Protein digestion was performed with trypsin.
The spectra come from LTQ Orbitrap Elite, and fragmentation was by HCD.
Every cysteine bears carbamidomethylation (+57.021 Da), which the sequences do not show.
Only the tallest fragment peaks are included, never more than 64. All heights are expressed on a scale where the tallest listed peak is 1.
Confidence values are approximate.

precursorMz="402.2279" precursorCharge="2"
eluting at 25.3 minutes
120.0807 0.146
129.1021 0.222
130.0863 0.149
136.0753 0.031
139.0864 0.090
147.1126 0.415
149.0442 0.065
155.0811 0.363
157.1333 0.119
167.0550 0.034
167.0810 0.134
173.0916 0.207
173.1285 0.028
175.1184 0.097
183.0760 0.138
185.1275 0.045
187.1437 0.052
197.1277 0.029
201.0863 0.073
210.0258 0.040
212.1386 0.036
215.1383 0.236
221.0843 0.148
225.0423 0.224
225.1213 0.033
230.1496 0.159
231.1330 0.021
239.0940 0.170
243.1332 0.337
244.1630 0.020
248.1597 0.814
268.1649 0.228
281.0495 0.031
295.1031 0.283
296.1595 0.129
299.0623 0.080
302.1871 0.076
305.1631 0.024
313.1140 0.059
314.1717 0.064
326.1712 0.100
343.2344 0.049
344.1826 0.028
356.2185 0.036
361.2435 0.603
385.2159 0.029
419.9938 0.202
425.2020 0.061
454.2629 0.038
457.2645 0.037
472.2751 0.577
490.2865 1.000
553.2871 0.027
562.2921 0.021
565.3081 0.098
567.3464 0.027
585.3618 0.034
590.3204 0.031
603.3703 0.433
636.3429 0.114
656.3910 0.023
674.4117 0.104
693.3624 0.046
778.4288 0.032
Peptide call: EAIELTK
ID confidence: 99%
Explained intensity: 68%
Backbone bonds with an ion: 6 of 6
Order taken from the database: none
Fragment matches: 147.1126 y1 +K; 248.1597 y2 +T; 361.2435 y3 +L; 490.2865 y4 +E; 603.3703 y5 +I; 302.1871 y5^2; 674.4117 y6 +A; 201.0863 b2 +EA; 314.1717 b3 +I; 129.1021 y1-H2O; 130.0863 y1-NH3; 230.1496 y2-H2O; 231.1330 y2-NH3; 343.2344 y3-H2O; 472.2751 y4-H2O; 585.3618 y5-H2O; 656.3910 y6-H2O; 183.0760 b2-H2O; 296.1595 b3-H2O; 425.2020 b4-H2O; 173.0916 a2; 157.1333 internal-AI-CO; 185.1275 internal-AI; 187.1437 internal-LT-CO; 197.1277 internal-LT-H2O; 215.1383 internal-LT; 225.1213 internal-IE-H2O; 243.1332 internal-IE; 326.1712 internal-ELT-H2O; 344.1826 internal-ELT; 356.2185 internal-IEL; 457.2645 internal-IELT